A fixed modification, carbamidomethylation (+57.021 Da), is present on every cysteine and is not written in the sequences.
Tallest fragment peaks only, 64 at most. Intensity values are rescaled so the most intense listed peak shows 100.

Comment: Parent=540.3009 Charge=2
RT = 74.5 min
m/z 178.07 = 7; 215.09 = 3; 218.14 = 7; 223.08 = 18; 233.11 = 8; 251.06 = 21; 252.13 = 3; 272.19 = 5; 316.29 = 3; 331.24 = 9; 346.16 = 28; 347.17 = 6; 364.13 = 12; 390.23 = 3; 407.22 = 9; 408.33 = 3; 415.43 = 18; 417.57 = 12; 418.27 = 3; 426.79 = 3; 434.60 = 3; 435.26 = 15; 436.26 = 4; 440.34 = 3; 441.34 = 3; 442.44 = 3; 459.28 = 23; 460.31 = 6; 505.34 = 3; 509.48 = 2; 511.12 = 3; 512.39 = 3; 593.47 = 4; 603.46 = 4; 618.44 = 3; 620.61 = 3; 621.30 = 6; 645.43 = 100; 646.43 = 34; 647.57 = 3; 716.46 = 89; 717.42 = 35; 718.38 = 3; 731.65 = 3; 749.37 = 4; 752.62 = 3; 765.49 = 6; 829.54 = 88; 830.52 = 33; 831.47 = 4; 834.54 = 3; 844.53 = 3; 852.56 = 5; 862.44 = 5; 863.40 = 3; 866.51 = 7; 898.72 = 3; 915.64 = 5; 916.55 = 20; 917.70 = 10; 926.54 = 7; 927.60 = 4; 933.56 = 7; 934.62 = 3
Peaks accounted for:
218.14 → y2 +AK
331.24 → y3 +L
459.28 → y4 +Q
645.43 → y5 +W
716.46 → y6 +A
829.54 → y7 +L
415.43 → y7 2+
916.55 → y8 +S
251.06 → b2 +YS
364.13 → b3 +L
435.26 → b4 +A
621.30 → b5 +W
749.37 → b6 +Q
862.44 → b7 +L
933.56 → b8 +A
233.11 → b2-H2O
346.16 → b3-H2O
844.53 → b7-H2O
223.08 → a2
407.22 → a4
436.26 → b4 13C
460.31 → y4 13C
646.43 → y5 13C
717.42 → y6 13C
830.52 → y7 13C
863.40 → b7 13C
917.70 → y8 13C
934.62 → b8 13C
First choice: YSLAWQLAK
ID confidence: highly likely
Formula: C52H78N12O13; Monoisotopic mass: 1078.5811 Da; Precursor mass error: +5.7 ppm; Bond coverage: 8 of 8; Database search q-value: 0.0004; Source protein: Phenylalanine--tRNA ligase beta subunit (pheT, Q601U6); Protein's organism: Mesomycoplasma hyopneumoniae; Order not shown by the fragments: none

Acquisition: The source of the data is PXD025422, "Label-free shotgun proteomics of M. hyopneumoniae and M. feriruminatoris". Species in the dataset: Mesomycoplasma hyopneumoniae 232 and Mycoplasma feriruminatoris. Experimental condition: strain: 232; material: cells; medium: Hayflick medium without glucose with 0.5% sodium pyruvate; time: 48 h growth. Proteins were digested with trypsin. How were the spectra acquired? On LTQ Orbitrap Velos, using CID. Fragment tolerance: 0.5 m/z.